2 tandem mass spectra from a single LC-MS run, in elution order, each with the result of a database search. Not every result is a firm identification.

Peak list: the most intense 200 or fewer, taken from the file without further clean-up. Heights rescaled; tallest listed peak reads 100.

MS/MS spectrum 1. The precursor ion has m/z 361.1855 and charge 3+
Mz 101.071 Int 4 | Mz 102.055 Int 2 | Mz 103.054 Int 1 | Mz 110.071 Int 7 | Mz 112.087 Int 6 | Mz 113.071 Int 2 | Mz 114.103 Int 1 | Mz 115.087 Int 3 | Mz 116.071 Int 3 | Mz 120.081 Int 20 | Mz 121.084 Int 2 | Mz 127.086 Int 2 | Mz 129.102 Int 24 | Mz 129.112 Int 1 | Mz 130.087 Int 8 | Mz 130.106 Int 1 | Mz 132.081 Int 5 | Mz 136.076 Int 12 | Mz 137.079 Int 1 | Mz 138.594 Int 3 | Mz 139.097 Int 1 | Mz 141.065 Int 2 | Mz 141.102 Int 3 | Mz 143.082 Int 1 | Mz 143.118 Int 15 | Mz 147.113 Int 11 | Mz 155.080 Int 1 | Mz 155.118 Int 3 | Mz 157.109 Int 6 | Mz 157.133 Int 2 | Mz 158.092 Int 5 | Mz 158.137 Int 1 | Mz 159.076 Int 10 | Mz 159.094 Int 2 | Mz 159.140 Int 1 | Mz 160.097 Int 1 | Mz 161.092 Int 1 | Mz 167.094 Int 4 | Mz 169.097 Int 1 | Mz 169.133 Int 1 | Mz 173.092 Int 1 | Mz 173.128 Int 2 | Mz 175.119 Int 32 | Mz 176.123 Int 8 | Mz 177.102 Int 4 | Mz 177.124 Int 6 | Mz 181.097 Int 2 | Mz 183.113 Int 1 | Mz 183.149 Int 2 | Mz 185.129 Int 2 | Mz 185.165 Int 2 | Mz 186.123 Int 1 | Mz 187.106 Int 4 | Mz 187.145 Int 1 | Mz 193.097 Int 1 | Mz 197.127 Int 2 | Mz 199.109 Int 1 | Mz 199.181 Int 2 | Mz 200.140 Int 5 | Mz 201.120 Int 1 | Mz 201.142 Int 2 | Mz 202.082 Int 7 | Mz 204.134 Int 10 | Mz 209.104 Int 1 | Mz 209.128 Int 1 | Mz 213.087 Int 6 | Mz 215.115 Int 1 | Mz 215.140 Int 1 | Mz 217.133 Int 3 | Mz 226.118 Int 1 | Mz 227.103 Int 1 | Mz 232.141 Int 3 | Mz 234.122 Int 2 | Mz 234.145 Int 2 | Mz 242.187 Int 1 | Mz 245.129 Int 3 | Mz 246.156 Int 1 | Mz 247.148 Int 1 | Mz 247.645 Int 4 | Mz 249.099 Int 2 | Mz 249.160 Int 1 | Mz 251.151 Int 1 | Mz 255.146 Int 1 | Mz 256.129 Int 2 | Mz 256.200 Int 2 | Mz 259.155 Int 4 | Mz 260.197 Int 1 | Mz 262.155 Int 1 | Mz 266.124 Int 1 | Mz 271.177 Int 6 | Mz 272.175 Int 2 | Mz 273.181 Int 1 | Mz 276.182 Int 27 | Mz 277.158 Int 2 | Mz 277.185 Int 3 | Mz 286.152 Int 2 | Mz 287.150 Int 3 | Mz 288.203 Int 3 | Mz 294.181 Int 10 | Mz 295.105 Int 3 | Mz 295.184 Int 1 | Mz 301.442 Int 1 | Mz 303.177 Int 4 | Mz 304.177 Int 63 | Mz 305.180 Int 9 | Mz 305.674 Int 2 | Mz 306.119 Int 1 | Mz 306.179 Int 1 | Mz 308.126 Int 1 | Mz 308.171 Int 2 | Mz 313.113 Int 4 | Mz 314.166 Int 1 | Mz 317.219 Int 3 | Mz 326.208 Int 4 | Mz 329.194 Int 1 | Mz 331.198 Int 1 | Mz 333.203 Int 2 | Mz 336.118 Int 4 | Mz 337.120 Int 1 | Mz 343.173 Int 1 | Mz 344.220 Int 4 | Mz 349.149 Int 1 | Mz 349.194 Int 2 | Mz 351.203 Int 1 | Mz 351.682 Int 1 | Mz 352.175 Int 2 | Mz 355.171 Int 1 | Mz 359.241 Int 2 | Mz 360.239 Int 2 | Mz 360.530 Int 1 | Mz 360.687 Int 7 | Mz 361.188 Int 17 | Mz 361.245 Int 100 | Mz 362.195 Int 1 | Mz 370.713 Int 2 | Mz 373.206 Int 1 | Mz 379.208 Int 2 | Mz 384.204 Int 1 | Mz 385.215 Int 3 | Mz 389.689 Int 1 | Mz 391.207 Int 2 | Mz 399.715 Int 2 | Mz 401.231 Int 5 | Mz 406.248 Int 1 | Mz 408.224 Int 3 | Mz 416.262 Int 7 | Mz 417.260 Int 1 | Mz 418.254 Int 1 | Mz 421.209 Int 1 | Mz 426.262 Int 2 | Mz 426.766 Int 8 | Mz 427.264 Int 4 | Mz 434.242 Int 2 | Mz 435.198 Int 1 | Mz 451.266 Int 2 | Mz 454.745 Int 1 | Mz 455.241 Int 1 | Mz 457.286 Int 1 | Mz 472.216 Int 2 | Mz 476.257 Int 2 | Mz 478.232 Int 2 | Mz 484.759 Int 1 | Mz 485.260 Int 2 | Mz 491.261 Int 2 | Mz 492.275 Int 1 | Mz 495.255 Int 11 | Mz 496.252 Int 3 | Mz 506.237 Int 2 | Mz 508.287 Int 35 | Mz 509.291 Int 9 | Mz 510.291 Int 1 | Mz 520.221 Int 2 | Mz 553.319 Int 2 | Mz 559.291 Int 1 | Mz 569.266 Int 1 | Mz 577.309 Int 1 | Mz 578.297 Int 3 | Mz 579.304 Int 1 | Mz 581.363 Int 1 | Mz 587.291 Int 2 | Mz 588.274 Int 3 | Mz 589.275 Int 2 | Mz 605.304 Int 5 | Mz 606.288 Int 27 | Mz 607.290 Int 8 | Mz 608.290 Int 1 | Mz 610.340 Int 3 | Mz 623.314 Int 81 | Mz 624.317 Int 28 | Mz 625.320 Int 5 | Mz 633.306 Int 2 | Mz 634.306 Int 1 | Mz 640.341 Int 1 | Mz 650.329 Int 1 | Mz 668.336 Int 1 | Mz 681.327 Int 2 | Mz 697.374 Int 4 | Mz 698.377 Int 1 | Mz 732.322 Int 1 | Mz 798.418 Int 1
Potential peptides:
1. RFPE[Carbamidomethyl]SNFK: fairly confident
Ion assignments:
147.113: y1 +K
294.181: y2 +F
408.224: y3 +N
495.255: y4 +S
681.327: y5 +E[Carbamidomethyl]
389.689: y6(2+) +P
304.177: b2 +RF
401.231: b3 +P
201.120: b3(2+)
587.291: b4 +E[Carbamidomethyl]
129.102: y1-H2O
130.087: y1-NH3
277.158: y2-NH3
478.232: y4-NH3
287.150: b2-NH3
384.204: b3-NH3
129.112: a1
276.182: a2
361.188: prec(3+)
349.149: int SNF
112.087: R-NH3 immonium
120.081: F immonium
121.084: F immonium 13C
130.106: y1-H2O 13C
277.185: a2 13C
295.184: y2 13C
305.180: b2 13C

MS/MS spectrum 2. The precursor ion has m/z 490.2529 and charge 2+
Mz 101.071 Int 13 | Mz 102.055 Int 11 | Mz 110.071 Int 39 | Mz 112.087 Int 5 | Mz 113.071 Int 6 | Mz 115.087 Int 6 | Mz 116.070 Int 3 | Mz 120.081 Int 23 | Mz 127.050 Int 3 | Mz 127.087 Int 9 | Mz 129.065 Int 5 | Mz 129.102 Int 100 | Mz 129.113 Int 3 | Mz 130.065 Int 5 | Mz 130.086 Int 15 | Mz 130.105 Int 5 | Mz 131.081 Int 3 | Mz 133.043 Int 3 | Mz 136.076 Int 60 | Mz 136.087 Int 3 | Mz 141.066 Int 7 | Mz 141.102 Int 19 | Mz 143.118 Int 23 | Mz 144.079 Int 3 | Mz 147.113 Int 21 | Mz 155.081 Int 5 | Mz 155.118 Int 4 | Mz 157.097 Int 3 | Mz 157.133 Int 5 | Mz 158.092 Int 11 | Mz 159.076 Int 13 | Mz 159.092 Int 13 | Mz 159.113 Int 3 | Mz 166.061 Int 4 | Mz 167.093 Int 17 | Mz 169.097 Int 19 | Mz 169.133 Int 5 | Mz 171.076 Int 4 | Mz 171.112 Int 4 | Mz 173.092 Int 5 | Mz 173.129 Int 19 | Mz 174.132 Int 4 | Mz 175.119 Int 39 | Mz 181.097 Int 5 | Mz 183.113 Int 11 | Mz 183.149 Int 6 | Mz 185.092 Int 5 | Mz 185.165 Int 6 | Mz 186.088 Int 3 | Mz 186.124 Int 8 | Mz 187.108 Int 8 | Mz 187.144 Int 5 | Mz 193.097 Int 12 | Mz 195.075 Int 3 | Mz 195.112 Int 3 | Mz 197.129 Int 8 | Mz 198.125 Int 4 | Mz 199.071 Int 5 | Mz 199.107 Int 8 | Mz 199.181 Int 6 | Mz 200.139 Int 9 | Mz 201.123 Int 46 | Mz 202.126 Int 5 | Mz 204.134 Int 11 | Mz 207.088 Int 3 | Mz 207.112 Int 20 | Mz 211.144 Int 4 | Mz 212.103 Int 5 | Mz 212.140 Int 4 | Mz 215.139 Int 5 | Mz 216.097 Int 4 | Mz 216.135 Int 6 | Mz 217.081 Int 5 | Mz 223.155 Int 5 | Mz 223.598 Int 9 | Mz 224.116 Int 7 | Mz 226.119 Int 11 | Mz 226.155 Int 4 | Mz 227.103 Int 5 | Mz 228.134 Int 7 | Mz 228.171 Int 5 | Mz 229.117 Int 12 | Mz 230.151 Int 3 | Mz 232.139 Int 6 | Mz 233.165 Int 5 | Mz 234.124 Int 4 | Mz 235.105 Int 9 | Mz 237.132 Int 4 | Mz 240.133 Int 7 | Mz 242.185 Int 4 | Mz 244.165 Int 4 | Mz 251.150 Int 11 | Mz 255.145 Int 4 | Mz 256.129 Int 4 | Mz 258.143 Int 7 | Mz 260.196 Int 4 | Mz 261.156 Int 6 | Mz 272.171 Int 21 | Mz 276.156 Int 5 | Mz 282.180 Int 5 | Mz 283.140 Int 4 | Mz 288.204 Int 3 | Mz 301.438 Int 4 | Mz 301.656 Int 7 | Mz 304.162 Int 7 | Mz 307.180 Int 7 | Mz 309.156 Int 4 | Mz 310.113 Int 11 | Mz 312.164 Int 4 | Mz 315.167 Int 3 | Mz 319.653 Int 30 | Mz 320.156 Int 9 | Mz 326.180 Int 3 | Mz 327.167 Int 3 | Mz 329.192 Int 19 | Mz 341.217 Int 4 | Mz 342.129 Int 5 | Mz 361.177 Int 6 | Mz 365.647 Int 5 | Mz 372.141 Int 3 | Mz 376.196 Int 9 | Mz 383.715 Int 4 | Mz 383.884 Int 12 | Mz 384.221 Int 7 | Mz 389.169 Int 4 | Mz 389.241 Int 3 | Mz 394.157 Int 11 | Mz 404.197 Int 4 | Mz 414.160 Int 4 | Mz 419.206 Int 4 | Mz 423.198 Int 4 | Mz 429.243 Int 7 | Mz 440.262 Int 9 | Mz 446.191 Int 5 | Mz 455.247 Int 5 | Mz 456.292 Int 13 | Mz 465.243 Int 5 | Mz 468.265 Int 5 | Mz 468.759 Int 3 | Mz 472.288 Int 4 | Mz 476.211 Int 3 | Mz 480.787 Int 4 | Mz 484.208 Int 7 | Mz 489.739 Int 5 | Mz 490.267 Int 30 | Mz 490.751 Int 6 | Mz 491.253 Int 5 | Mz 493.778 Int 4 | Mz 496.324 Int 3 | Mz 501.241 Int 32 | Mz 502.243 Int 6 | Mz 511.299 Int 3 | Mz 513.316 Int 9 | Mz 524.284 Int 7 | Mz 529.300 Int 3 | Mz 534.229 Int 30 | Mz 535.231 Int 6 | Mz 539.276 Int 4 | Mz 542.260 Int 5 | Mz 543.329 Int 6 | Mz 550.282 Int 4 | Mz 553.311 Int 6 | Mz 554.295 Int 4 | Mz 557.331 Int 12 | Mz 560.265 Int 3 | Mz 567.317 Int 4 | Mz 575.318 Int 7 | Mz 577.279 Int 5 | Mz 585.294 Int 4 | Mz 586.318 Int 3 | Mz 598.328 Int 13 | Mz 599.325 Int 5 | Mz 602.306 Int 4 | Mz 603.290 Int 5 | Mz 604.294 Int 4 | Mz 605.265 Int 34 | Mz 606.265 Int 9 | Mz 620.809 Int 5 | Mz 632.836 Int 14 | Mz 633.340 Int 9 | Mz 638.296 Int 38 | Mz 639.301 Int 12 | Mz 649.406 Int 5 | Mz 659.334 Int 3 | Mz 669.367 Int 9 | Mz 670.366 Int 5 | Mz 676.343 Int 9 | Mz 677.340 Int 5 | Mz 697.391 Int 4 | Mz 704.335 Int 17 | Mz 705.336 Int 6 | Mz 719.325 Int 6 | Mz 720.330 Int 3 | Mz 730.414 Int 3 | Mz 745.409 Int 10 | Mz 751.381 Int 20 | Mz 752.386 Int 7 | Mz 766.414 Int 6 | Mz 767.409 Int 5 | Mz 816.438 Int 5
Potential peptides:
1. DIIHD[Carbamidomethyl]PGR: leaning
Ion assignments:
175.119: y1 +R
232.139: y2 +G
329.192: y3 +P
501.241: y4 +D[Carbamidomethyl]
638.296: y5 +H
319.653: y5(2+)
751.381: y6 +I
376.196: y6(2+)
229.117: b2 +DI
240.133: b4(2+) +IH
158.092: y1-NH3
312.164: y3-NH3
484.208: y4-NH3
201.123: a2
423.198: int IHD[Carbamidomethyl]
110.071: H immonium
112.087: R-NH3 immonium
129.113: R immonium
202.126: a2 13C
320.156: y5(2+) 13C
502.243: y4 13C
639.301: y5 13C
752.386: y6 13C

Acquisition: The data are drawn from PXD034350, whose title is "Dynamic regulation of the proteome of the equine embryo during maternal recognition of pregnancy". The specimen is from Equus caballus. The study examines how the proteome and transcriptome of the equine embryo change during maternal recognition of pregnancy. Embryos were collected by uterine flushing from mares on days 10 to 13 after ovulation, and proteins were compared mainly between small (≤5 mm) and large (≥7 mm) embryos. Sample details: material: embryo (conceptus). The digest was prepared with trypsin. Instrument and fragmentation method: Q Exactive HF, HCD.